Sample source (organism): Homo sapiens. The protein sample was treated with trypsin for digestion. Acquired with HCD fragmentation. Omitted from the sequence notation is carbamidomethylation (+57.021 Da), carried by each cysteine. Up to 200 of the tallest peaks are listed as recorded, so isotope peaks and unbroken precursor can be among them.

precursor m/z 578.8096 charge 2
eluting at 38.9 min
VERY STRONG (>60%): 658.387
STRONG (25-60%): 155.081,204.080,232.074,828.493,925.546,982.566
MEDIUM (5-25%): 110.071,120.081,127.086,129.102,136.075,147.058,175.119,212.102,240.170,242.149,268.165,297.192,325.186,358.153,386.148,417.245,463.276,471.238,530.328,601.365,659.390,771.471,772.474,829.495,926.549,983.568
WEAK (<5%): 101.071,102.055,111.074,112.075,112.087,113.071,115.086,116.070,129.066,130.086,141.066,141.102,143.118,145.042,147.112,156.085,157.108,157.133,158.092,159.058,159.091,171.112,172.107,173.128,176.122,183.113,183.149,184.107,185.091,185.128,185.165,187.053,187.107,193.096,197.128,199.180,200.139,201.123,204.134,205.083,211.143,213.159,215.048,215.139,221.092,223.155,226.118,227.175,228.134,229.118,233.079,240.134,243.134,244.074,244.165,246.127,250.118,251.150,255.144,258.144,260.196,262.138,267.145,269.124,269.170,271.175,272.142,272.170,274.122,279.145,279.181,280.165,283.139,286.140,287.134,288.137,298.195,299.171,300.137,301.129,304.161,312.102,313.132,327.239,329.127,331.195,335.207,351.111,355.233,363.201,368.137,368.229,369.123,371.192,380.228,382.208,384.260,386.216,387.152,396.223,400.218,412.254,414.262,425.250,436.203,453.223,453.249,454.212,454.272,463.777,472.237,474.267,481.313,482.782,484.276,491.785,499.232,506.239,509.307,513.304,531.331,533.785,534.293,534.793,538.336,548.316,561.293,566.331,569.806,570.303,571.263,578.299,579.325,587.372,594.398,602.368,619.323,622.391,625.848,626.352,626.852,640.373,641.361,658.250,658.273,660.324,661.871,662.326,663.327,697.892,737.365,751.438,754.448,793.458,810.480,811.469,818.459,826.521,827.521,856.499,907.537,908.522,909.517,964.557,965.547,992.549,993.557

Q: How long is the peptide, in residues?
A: Length: 11 residues.

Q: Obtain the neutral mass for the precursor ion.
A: Neutral mass = 2 × (m/z − 1.00728) = 1155.605 Da.

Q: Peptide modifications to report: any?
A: Yes, it is modified: carbamylation on the N-terminus.

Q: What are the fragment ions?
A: 658.387: y6, 828.493: y8, 925.546: y9, 982.566: y10, 204.080: a2, 232.074: b2, 155.081: int(GP), 771.471: y7, 175.119: y1, 659.390: y6 isotope, 926.549: y9 isotope, 147.058: a1, 601.365: y5, 463.276: y9^2, 386.148: b4, 829.495: y8 isotope, 212.102: int(GPG), 471.238: a5, 127.086: int(GP-CO), 530.328: y4, 983.568: y10 isotope, 417.245: y3, 242.149: int(IGA), 358.153: a4, 268.165: int(PGI), 325.186: int(GPGI), 772.474: y7 isotope, 400.218: y3-NH3, 329.127: b3, 304.161: y2, 396.223: int(PGIGA), 287.134: y2-NH3, 143.118: int(GI-CO), 509.307: int(PGIGAI), 102.055: immonium E, 463.777: y9^2 isotope, 355.233: int(IGAI), 101.071: int(GA-CO), 171.112: int(GI), 908.522: y9-NH3, 641.361: y6-NH3, 454.272: y9-H2O^2, 158.092: y1-NH3, 499.232: b5, 569.806: p-H2O^2, 602.368: y5 isotope, 243.134: int(LE), 482.782: y10-H2O^2, 157.133: int(AI-CO), 964.557: y10-H2O, 185.128: int(AI), 215.139: int(LE-CO), 112.087: immonium R-NH3, 965.547: y10-NH3, 299.171: int(GIGA), 513.304: y4-NH3, 228.134: int(GIG), 531.331: y4 isotope, 199.180: int(IL-CO), 227.175: int(IL), 368.137: b4-H2O, 176.122: y1 isotope, 907.537: y9-H2O, 640.373: y6-H2O, 205.083: a2 isotope, 810.480: y8-H2O, 156.085: int(GP) isotope, 570.303: p-H2O^2 isotope, 754.448: y7-NH3, 909.517: y9-NH3 isotope, 472.237: a5 isotope, 387.152: b4 isotope, 288.137: y2-NH3 isotope, 491.785: y10^2, 233.079: b2 isotope, 129.066: int(GA), 157.108: y1-H2O, 811.469: y8-NH3, 301.129: a3, 269.170: int(PGI) isotope

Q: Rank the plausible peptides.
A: [Carbamyl]-MGPGIGAILER
Match probability: 99%

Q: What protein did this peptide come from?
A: Myelin expression factor 2 (MYEF2, Q9P2K5), residues 487 to 497.

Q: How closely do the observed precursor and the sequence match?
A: Against the calculated m/z of 578.8108, the error is -2.1 ppm.

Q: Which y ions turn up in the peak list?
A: y1, y2, y3, y4, y5, y6, y7, y8, y9 and y10.

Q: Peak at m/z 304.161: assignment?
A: The ion y2 accounts for m/z 304.161: the last 2 residues (ER), charge 1+.